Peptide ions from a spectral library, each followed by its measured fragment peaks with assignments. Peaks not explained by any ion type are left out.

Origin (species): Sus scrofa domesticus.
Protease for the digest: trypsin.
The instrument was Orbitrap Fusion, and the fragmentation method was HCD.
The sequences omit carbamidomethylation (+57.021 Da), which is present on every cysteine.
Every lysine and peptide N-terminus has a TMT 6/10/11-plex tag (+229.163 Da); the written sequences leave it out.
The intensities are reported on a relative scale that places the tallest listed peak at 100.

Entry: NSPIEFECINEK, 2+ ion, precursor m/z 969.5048
230.170 100 intact tag
316.218 9 a(1)
344.213 29 b(1)
376.276 39 y(1)
403.250 27 a(2)
431.245 34 b(2)
505.318 9 y(2)
613.387 9 a(4)
619.363 28 y(3)
641.382 9 b(4)
732.450 8 y(4)
742.429 8 a(5)
770.425 20 b(5)
892.481 9 y(5)
917.492 7 b(6)
1021.521 8 y(6)
1046.536 8 b(7)
Reliability: firm